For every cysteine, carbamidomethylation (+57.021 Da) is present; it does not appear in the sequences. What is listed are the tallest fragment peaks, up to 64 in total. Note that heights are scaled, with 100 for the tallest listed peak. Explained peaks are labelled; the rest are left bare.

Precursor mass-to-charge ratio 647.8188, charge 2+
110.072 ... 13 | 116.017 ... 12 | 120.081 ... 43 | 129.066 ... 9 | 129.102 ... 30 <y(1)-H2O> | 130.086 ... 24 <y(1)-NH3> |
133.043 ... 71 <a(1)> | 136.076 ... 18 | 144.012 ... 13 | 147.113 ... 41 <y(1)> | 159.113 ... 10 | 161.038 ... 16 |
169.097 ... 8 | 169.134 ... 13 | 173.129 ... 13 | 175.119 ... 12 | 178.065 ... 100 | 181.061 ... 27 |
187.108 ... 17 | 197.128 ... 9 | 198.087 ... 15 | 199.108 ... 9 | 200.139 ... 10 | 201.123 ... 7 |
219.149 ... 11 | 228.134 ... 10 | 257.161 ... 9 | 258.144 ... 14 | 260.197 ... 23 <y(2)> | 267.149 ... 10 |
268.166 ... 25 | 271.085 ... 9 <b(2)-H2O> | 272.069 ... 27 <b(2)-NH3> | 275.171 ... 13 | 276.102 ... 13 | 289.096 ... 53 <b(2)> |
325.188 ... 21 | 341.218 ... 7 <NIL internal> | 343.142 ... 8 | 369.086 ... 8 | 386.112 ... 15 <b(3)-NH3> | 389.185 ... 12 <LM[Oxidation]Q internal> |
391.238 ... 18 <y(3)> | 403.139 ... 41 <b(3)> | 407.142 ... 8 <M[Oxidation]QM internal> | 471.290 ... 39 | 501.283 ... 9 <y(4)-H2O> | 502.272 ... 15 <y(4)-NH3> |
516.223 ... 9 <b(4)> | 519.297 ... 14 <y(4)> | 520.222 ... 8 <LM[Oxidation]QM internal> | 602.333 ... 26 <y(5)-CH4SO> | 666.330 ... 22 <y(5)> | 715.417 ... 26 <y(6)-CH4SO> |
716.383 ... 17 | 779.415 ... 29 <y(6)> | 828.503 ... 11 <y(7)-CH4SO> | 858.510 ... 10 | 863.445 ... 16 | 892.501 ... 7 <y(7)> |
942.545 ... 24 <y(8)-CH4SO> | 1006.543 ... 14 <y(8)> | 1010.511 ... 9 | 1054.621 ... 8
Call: CQNILM[Oxidation]QMLK 0.99
Modifications: oxidation on M6
Chemical formula: C53H95N15O16S3
Matched intensity: 49%
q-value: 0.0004
Precursor neutral mass: 1293.623 Da
Residues whose order the peaks leave open: C1-Q2

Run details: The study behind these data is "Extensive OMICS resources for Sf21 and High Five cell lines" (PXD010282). Species in the dataset: Spodoptera frugiperda and Trichoplusia ni. The digest was prepared with trypsin. Fragment peaks have been charge-reduced to 1+ wherever their charge could be determined.